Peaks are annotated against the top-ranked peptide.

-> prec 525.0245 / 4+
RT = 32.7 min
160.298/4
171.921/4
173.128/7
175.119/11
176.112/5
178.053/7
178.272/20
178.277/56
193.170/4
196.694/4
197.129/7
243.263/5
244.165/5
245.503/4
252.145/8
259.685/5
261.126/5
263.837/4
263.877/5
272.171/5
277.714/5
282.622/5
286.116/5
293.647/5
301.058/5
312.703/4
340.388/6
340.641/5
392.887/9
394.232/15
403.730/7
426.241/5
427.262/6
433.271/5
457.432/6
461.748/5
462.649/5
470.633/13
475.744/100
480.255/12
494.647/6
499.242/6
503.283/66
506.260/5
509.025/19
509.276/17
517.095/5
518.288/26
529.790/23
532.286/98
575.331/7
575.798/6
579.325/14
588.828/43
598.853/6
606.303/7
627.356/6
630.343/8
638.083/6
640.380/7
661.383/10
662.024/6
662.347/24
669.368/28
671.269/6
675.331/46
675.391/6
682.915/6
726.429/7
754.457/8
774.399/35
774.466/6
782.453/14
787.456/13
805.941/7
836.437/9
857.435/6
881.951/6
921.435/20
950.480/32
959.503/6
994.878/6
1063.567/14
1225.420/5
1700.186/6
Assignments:
503.283,y5
252.145,y5++
675.331,y7 +GD
774.399,y8 +V
921.435,y9 +M(ox)
836.437,b8
950.480,b9 +N
475.744,b9++
1063.567,b10 +I
532.286,b10++
588.828,b11++ +L
392.887,b11+++
662.347,b12++ +M(ox)
857.435,y9-CH4SO
509.025,parent-CH4SO++++
261.126,internal LM(ox)
509.276,parent-CH4SO++++ iso1
Match: GSHLRGDINILM(ox)VGDPSTAK (90%)
Modified residues: oxidation on M12
Error: +0.2 ppm
Share of listed intensity explained: 49%
Backbone bonds with an ion: 7 of 19
Source protein: DNA replication licensing factor MCM3 (MCM3, P24279)
Taxon: Saccharomyces cerevisiae
Precursor neutral mass: 2096.069 Da
Specificity: one end was not made by the enzyme
Residues the ladder does not order: G1-I8, G14-D15, P16-K20

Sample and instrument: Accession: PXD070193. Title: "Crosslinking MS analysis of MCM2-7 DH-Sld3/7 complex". The biological source of the sample is Saccharomyces cerevisiae. Sample conditions: run type: fraction series; material: purified MCM2-7 double hexamer-Sld3/Sld7 protein complex; treatment: BS3 crosslinking; dose: 5 mM BS3; extract: tryptic peptides, size exclusion enriched crosslinked peptides; fraction: SEC fraction 8. Digested with trypsin. Mass spectrometer: Orbitrap Fusion Lumos.